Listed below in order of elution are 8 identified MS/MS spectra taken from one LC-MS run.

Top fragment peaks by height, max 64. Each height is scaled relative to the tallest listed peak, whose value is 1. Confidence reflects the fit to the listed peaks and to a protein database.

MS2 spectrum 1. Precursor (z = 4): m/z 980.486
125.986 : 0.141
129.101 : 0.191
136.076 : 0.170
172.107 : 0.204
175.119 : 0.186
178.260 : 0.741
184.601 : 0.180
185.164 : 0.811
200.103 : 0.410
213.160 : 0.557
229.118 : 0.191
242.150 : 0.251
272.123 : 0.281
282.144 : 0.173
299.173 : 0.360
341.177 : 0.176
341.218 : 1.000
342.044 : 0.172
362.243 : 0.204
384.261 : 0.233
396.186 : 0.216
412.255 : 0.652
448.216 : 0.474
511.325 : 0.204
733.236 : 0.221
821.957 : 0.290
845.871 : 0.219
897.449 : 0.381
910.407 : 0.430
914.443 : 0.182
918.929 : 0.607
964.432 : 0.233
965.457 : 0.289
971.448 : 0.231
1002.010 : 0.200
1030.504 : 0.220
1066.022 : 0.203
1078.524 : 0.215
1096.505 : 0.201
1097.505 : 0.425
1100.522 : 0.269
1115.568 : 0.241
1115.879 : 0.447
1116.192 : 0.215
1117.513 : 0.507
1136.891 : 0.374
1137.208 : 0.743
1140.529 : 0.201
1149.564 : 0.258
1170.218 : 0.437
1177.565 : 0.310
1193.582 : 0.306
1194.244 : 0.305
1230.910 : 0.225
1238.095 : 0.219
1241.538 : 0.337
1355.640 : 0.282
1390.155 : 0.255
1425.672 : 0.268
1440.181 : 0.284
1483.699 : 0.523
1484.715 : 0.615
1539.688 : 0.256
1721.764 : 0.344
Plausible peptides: {"VIQAVGGSIQSTTSDIKPEHLGTC[+71.0371]ALFEEM[+15.9949]QIGSER": 0.90}
Marked peaks:
125.986 : 0.141 none
129.101 : 0.191 none
136.076 : 0.170 none
172.107 : 0.204 none
175.119 : 0.186 y1
178.260 : 0.741 none
184.601 : 0.180 none
185.164 : 0.811 a2
200.103 : 0.410 none
213.160 : 0.557 b2
229.118 : 0.191 none
242.150 : 0.251 none
272.123 : 0.281 none
282.144 : 0.173 none
299.173 : 0.360 int QAV
341.177 : 0.176 none
341.218 : 1.000 b3
342.044 : 0.172 none
362.243 : 0.204 none
384.261 : 0.233 a4
396.186 : 0.216 none
412.255 : 0.652 b4
448.216 : 0.474 y4
511.325 : 0.204 b5
733.236 : 0.221 none
821.957 : 0.290 none
845.871 : 0.219 none
897.449 : 0.381 none
910.407 : 0.430 none
914.443 : 0.182 none
918.929 : 0.607 none
964.432 : 0.233 none
965.457 : 0.289 none
971.448 : 0.231 none
1002.010 : 0.200 none
1030.504 : 0.220 none
1066.022 : 0.203 none
1078.524 : 0.215 none
1096.505 : 0.201 none
1097.505 : 0.425 none
1100.522 : 0.269 none
1115.568 : 0.241 none
1115.879 : 0.447 none
1116.192 : 0.215 none
1117.513 : 0.507 y19^2
1136.891 : 0.374 none
1137.208 : 0.743 none
1140.529 : 0.201 none
1149.564 : 0.258 none
1170.218 : 0.437 none
1177.565 : 0.310 none
1193.582 : 0.306 y33^3
1194.244 : 0.305 none
1230.910 : 0.225 none
1238.095 : 0.219 y21^2
1241.538 : 0.337 y10
1355.640 : 0.282 none
1390.155 : 0.255 none
1425.672 : 0.268 y12
1440.181 : 0.284 y25^2
1483.699 : 0.523 y26^2
1484.715 : 0.615 none
1539.688 : 0.256 none
1721.764 : 0.344 none

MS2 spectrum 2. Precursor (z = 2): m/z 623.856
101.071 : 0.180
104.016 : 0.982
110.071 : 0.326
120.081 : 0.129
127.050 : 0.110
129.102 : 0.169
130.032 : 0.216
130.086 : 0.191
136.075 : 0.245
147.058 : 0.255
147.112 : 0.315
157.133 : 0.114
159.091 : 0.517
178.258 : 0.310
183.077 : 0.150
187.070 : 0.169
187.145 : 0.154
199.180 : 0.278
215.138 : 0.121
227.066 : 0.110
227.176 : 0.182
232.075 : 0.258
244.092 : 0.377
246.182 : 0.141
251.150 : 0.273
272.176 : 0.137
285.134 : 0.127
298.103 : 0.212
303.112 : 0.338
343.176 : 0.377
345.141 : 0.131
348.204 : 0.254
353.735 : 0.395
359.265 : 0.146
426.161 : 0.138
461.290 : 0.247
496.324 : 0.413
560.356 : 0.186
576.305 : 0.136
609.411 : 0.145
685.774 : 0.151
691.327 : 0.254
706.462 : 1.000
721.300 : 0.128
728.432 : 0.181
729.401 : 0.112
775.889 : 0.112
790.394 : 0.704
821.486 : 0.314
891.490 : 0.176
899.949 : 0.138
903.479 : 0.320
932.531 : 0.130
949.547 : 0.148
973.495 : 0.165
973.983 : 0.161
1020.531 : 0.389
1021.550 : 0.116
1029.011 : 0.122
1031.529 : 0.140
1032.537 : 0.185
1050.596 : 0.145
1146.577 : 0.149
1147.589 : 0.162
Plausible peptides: {"ILEYIETPLR": 0.90}
Marked peaks:
101.071 : 0.180 none
104.016 : 0.982 none
110.071 : 0.326 none
120.081 : 0.129 none
127.050 : 0.110 none
129.102 : 0.169 none
130.032 : 0.216 none
130.086 : 0.191 none
136.075 : 0.245 immonium Y
147.058 : 0.255 none
147.112 : 0.315 none
157.133 : 0.114 none
159.091 : 0.517 none
178.258 : 0.310 none
183.077 : 0.150 none
187.070 : 0.169 none
187.145 : 0.154 none
199.180 : 0.278 a2
215.138 : 0.121 none
227.066 : 0.110 none
227.176 : 0.182 b2
232.075 : 0.258 none
244.092 : 0.377 none
246.182 : 0.141 none
251.150 : 0.273 none
272.176 : 0.137 none
285.134 : 0.127 none
298.103 : 0.212 none
303.112 : 0.338 none
343.176 : 0.377 none
345.141 : 0.131 none
348.204 : 0.254 none
353.735 : 0.395 none
359.265 : 0.146 none
426.161 : 0.138 none
461.290 : 0.247 none
496.324 : 0.413 none
560.356 : 0.186 none
576.305 : 0.136 none
609.411 : 0.145 none
685.774 : 0.151 none
691.327 : 0.254 none
706.462 : 1.000 none
721.300 : 0.128 none
728.432 : 0.181 y6
729.401 : 0.112 none
775.889 : 0.112 none
790.394 : 0.704 none
821.486 : 0.314 none
891.490 : 0.176 y7
899.949 : 0.138 none
903.479 : 0.320 none
932.531 : 0.130 none
949.547 : 0.148 none
973.495 : 0.165 none
973.983 : 0.161 none
1020.531 : 0.389 y8
1021.550 : 0.116 none
1029.011 : 0.122 none
1031.529 : 0.140 none
1032.537 : 0.185 none
1050.596 : 0.145 none
1146.577 : 0.149 none
1147.589 : 0.162 none

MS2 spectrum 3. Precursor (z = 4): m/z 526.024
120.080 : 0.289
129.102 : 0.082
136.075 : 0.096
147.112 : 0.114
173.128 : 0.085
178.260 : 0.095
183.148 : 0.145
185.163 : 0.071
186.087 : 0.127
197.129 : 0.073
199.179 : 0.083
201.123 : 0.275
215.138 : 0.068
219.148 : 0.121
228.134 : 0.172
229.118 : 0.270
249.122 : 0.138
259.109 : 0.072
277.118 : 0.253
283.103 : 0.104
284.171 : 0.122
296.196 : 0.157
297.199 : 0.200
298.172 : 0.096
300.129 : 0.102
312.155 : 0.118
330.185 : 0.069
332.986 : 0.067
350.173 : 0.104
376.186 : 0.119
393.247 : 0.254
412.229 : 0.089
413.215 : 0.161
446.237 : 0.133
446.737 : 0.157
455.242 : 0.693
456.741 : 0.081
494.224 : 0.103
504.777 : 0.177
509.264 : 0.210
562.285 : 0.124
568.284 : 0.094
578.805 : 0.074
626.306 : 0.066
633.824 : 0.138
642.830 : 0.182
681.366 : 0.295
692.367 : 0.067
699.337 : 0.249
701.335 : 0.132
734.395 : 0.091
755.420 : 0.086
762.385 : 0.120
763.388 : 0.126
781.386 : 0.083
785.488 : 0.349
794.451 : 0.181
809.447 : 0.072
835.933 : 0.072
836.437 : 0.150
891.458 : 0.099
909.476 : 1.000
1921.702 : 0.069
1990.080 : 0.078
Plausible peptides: {"INGQFGTVEFVPIHFMHK": 0.99}
Marked peaks:
120.080 : 0.289 immonium F
129.102 : 0.082 y1-18
136.075 : 0.096 none
147.112 : 0.114 y1
173.128 : 0.085 int TV-28
178.260 : 0.095 none
183.148 : 0.145 none
185.163 : 0.071 none
186.087 : 0.127 int GQ
197.129 : 0.073 int VP
199.179 : 0.083 none
201.123 : 0.275 int TV
215.138 : 0.068 none
219.148 : 0.121 none
228.134 : 0.172 b2
229.118 : 0.270 int VE
249.122 : 0.138 int EF-28
259.109 : 0.072 int EF-18
277.118 : 0.253 int EF
283.103 : 0.104 none
284.171 : 0.122 y2
296.196 : 0.157 none
297.199 : 0.200 none
298.172 : 0.096 none
300.129 : 0.102 int NGQ
312.155 : 0.118 none
330.185 : 0.069 none
332.986 : 0.067 none
350.173 : 0.104 y5^2
376.186 : 0.119 int VEF
393.247 : 0.254 none
412.229 : 0.089 none
413.215 : 0.161 b4
446.237 : 0.133 none
446.737 : 0.157 none
455.242 : 0.693 y7^2
456.741 : 0.081 none
494.224 : 0.103 none
504.777 : 0.177 y8^2
509.264 : 0.210 none
562.285 : 0.124 y4
568.284 : 0.094 none
578.805 : 0.074 none
626.306 : 0.066 none
633.824 : 0.138 y10-18^2
642.830 : 0.182 y10^2
681.366 : 0.295 none
692.367 : 0.067 y11^2
699.337 : 0.249 y5
701.335 : 0.132 b7-17
734.395 : 0.091 none
755.420 : 0.086 none
762.385 : 0.120 y13-18^2
763.388 : 0.126 none
781.386 : 0.083 none
785.488 : 0.349 none
794.451 : 0.181 none
809.447 : 0.072 none
835.933 : 0.072 y14-18^2
836.437 : 0.150 none
891.458 : 0.099 none
909.476 : 1.000 y7
1921.702 : 0.069 none
1990.080 : 0.078 none

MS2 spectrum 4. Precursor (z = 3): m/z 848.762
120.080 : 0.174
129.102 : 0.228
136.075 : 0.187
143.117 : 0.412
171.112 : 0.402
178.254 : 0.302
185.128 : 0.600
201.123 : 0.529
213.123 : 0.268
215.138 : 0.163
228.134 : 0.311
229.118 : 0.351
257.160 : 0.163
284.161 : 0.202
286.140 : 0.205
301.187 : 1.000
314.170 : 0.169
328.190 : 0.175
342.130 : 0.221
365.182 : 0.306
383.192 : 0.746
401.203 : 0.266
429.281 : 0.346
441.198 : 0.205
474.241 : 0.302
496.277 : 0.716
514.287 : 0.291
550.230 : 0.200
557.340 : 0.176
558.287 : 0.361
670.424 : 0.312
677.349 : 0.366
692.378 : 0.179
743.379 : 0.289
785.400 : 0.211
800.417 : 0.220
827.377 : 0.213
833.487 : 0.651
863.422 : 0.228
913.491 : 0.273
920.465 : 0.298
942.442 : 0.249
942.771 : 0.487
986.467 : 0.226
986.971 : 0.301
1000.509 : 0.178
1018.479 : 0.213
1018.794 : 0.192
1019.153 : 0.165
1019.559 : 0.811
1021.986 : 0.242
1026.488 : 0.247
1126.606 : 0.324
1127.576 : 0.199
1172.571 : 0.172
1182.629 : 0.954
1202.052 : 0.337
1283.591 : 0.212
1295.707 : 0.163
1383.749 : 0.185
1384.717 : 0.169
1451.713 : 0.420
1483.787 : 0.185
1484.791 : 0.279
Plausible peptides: {"VTFDIEPYKPINTSLYLC[+71.0371]DNK": 0.90}
Marked peaks:
120.080 : 0.174 immonium F
129.102 : 0.228 y1-18
136.075 : 0.187 immonium Y
143.117 : 0.412 none
171.112 : 0.402 none
178.254 : 0.302 none
185.128 : 0.600 none
201.123 : 0.529 b2
213.123 : 0.268 none
215.138 : 0.163 none
228.134 : 0.311 none
229.118 : 0.351 none
257.160 : 0.163 none
284.161 : 0.202 none
286.140 : 0.205 none
301.187 : 1.000 none
314.170 : 0.169 none
328.190 : 0.175 none
342.130 : 0.221 none
365.182 : 0.306 none
383.192 : 0.746 none
401.203 : 0.266 none
429.281 : 0.346 none
441.198 : 0.205 none
474.241 : 0.302 none
496.277 : 0.716 none
514.287 : 0.291 none
550.230 : 0.200 y4
557.340 : 0.176 none
558.287 : 0.361 b5-18
670.424 : 0.312 none
677.349 : 0.366 none
692.378 : 0.179 none
743.379 : 0.289 none
785.400 : 0.211 none
800.417 : 0.220 none
827.377 : 0.213 none
833.487 : 0.651 none
863.422 : 0.228 y14-17^2
913.491 : 0.273 none
920.465 : 0.298 y15^2
942.442 : 0.249 none
942.771 : 0.487 none
986.467 : 0.226 none
986.971 : 0.301 none
1000.509 : 0.178 none
1018.479 : 0.213 none
1018.794 : 0.192 none
1019.153 : 0.165 none
1019.559 : 0.811 none
1021.986 : 0.242 none
1026.488 : 0.247 y8
1126.606 : 0.324 none
1127.576 : 0.199 none
1172.571 : 0.172 y19^2
1182.629 : 0.954 none
1202.052 : 0.337 none
1283.591 : 0.212 none
1295.707 : 0.163 none
1383.749 : 0.185 none
1384.717 : 0.169 none
1451.713 : 0.420 y12
1483.787 : 0.185 none
1484.791 : 0.279 none

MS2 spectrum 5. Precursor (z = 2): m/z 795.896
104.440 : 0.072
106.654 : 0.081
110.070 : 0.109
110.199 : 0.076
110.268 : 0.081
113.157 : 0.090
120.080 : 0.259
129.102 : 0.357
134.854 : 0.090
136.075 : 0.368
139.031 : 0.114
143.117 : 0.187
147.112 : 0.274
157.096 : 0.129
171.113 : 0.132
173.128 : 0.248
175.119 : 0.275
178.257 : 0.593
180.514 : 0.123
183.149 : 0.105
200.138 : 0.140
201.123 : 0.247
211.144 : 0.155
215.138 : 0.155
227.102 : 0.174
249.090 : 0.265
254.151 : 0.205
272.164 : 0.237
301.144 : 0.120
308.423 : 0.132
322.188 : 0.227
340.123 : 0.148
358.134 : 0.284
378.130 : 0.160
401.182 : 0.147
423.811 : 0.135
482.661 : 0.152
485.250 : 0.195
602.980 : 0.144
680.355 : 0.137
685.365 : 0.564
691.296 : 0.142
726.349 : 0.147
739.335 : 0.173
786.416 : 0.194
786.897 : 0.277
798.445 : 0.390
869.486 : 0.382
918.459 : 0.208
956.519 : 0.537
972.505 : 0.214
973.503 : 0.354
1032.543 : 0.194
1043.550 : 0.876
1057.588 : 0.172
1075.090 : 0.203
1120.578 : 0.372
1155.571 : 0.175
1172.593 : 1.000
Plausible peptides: {"GITM[+15.9949]ESSAISLYFR": 0.99}
Marked peaks:
104.440 : 0.072 none
106.654 : 0.081 none
110.070 : 0.109 none
110.199 : 0.076 none
110.268 : 0.081 none
113.157 : 0.090 none
120.080 : 0.259 immonium F
129.102 : 0.357 none
134.854 : 0.090 none
136.075 : 0.368 immonium Y
139.031 : 0.114 none
143.117 : 0.187 a2
147.112 : 0.274 none
157.096 : 0.129 none
171.113 : 0.132 b2
173.128 : 0.248 int IS-28
175.119 : 0.275 y1
178.257 : 0.593 none
180.514 : 0.123 none
183.149 : 0.105 none
200.138 : 0.140 none
201.123 : 0.247 int IS
211.144 : 0.155 none
215.138 : 0.155 int IT
227.102 : 0.174 none
249.090 : 0.265 int TM[+15.9949]
254.151 : 0.205 b3-18
272.164 : 0.237 none
301.144 : 0.120 none
308.423 : 0.132 none
322.188 : 0.227 y2
340.123 : 0.148 none
358.134 : 0.284 none
378.130 : 0.160 int TM[+15.9949]E
401.182 : 0.147 b4-18
423.811 : 0.135 none
482.661 : 0.152 none
485.250 : 0.195 y3
602.980 : 0.144 none
680.355 : 0.137 none
685.365 : 0.564 y5
691.296 : 0.142 none
726.349 : 0.147 none
739.335 : 0.173 none
786.416 : 0.194 none
786.897 : 0.277 none
798.445 : 0.390 y6
869.486 : 0.382 y7
918.459 : 0.208 none
956.519 : 0.537 y8
972.505 : 0.214 none
973.503 : 0.354 none
1032.543 : 0.194 none
1043.550 : 0.876 y9
1057.588 : 0.172 none
1075.090 : 0.203 none
1120.578 : 0.372 none
1155.571 : 0.175 y10-17
1172.593 : 1.000 y10

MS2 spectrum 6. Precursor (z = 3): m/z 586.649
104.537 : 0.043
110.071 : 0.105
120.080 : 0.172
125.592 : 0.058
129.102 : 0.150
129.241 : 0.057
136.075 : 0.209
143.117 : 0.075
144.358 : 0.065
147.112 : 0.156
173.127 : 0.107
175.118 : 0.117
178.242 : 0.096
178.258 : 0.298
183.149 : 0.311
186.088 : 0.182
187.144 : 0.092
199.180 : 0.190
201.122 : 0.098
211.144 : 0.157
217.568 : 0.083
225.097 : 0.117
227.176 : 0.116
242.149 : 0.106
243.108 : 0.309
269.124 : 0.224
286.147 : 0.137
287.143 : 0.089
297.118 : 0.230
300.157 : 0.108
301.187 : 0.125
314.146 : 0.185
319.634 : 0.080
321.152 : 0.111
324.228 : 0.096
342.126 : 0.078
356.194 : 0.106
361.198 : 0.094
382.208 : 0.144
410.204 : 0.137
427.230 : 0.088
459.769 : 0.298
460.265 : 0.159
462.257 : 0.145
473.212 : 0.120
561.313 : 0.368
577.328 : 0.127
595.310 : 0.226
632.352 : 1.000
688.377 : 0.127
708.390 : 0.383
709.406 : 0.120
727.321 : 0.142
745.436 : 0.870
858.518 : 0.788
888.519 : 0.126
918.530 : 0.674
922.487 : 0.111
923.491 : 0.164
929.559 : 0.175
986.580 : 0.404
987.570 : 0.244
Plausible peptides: {"LSNPDEALPILVEGYK": 0.90}
Marked peaks:
104.537 : 0.043 none
110.071 : 0.105 none
120.080 : 0.172 none
125.592 : 0.058 none
129.102 : 0.150 y1-18
129.241 : 0.057 none
136.075 : 0.209 immonium Y
143.117 : 0.075 none
144.358 : 0.065 none
147.112 : 0.156 y1
173.127 : 0.107 a2
175.118 : 0.117 none
178.242 : 0.096 none
178.258 : 0.298 none
183.149 : 0.311 none
186.088 : 0.182 none
187.144 : 0.092 none
199.180 : 0.190 none
201.122 : 0.098 b2
211.144 : 0.157 none
217.568 : 0.083 none
225.097 : 0.117 none
227.176 : 0.116 none
242.149 : 0.106 none
243.108 : 0.309 none
269.124 : 0.224 none
286.147 : 0.137 none
287.143 : 0.089 none
297.118 : 0.230 none
300.157 : 0.108 none
301.187 : 0.125 none
314.146 : 0.185 none
319.634 : 0.080 none
321.152 : 0.111 none
324.228 : 0.096 none
342.126 : 0.078 none
356.194 : 0.106 none
361.198 : 0.094 none
382.208 : 0.144 none
410.204 : 0.137 none
427.230 : 0.088 none
459.769 : 0.298 y8^2
460.265 : 0.159 none
462.257 : 0.145 none
473.212 : 0.120 none
561.313 : 0.368 none
577.328 : 0.127 none
595.310 : 0.226 y5
632.352 : 1.000 none
688.377 : 0.127 none
708.390 : 0.383 y6
709.406 : 0.120 none
727.321 : 0.142 b7
745.436 : 0.870 none
858.518 : 0.788 none
888.519 : 0.126 none
918.530 : 0.674 y8
922.487 : 0.111 none
923.491 : 0.164 none
929.559 : 0.175 none
986.580 : 0.404 none
987.570 : 0.244 none

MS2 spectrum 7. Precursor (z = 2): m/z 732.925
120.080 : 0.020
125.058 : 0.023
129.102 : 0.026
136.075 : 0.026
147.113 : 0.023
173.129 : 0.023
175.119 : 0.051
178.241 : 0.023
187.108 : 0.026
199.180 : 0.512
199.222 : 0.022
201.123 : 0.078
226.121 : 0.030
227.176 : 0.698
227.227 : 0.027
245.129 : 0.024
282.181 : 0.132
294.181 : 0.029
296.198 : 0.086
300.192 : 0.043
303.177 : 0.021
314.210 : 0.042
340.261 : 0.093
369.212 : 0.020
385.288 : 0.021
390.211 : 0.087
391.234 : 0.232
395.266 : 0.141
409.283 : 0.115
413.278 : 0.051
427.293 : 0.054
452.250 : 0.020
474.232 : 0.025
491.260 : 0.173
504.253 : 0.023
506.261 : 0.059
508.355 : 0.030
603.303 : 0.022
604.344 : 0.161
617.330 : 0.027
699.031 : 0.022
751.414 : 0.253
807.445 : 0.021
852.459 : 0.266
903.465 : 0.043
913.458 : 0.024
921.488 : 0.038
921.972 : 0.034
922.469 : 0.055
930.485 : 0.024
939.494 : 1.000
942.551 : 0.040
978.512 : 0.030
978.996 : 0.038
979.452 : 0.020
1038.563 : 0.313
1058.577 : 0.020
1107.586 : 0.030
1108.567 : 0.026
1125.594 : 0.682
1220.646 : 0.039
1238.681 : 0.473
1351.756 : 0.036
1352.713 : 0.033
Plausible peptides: {"ILLSVSTFITSQR": 0.99}
Marked peaks:
120.080 : 0.020 immonium F
125.058 : 0.023 none
129.102 : 0.026 none
136.075 : 0.026 none
147.113 : 0.023 none
173.129 : 0.023 int LS-28
175.119 : 0.051 y1
178.241 : 0.023 none
187.108 : 0.026 int SV
199.180 : 0.512 a2
199.222 : 0.022 none
201.123 : 0.078 int LS
226.121 : 0.030 none
227.176 : 0.698 b2
227.227 : 0.027 none
245.129 : 0.024 none
282.181 : 0.132 int LSV-18
294.181 : 0.029 none
296.198 : 0.086 int LLS-18
300.192 : 0.043 int LSV
303.177 : 0.021 y2
314.210 : 0.042 int LLS
340.261 : 0.093 b3
369.212 : 0.020 none
385.288 : 0.021 none
390.211 : 0.087 y3
391.234 : 0.232 none
395.266 : 0.141 none
409.283 : 0.115 b4-18
413.278 : 0.051 int LLSV
427.293 : 0.054 b4
452.250 : 0.020 none
474.232 : 0.025 y4-17
491.260 : 0.173 y4
504.253 : 0.023 none
506.261 : 0.059 none
508.355 : 0.030 b5-18
603.303 : 0.022 none
604.344 : 0.161 y5
617.330 : 0.027 none
699.031 : 0.022 none
751.414 : 0.253 y6
807.445 : 0.021 none
852.459 : 0.266 y7
903.465 : 0.043 none
913.458 : 0.024 none
921.488 : 0.038 y8-18
921.972 : 0.034 none
922.469 : 0.055 y8-17
930.485 : 0.024 none
939.494 : 1.000 y8
942.551 : 0.040 none
978.512 : 0.030 none
978.996 : 0.038 none
979.452 : 0.020 none
1038.563 : 0.313 y9
1058.577 : 0.020 none
1107.586 : 0.030 y10-18
1108.567 : 0.026 y10-17
1125.594 : 0.682 y10
1220.646 : 0.039 none
1238.681 : 0.473 y11
1351.756 : 0.036 y12
1352.713 : 0.033 none

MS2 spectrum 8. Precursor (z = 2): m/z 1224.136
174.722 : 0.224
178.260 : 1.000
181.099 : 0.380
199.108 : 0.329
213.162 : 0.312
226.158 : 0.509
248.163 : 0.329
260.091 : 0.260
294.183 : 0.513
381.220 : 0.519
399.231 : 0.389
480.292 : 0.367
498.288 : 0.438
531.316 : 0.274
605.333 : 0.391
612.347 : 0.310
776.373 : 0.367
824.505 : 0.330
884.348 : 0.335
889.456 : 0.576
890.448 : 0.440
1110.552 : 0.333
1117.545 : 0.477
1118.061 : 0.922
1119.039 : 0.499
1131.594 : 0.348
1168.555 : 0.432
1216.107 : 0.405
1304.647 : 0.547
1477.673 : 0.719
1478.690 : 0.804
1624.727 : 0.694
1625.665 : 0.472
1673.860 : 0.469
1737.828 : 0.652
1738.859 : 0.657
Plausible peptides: {"VLPTLSVLFC[+71.0371]GEIDHFKNDTK": 0.90}
Marked peaks:
174.722 : 0.224 none
178.260 : 1.000 none
181.099 : 0.380 none
199.108 : 0.329 none
213.162 : 0.312 b2
226.158 : 0.509 none
248.163 : 0.329 y2
260.091 : 0.260 none
294.183 : 0.513 none
381.220 : 0.519 none
399.231 : 0.389 none
480.292 : 0.367 none
498.288 : 0.438 none
531.316 : 0.274 none
605.333 : 0.391 y5
612.347 : 0.310 none
776.373 : 0.367 none
824.505 : 0.330 none
884.348 : 0.335 none
889.456 : 0.576 y7
890.448 : 0.440 none
1110.552 : 0.333 none
1117.545 : 0.477 y9
1118.061 : 0.922 y19^2
1119.039 : 0.499 none
1131.594 : 0.348 none
1168.555 : 0.432 none
1216.107 : 0.405 none
1304.647 : 0.547 none
1477.673 : 0.719 y12
1478.690 : 0.804 none
1624.727 : 0.694 y13
1625.665 : 0.472 none
1673.860 : 0.469 none
1737.828 : 0.652 y14
1738.859 : 0.657 none

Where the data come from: The sample: organism: Saccharomyces cerevisiae. Cleavage enzyme: trypsin. Fragmentation technique: HCD.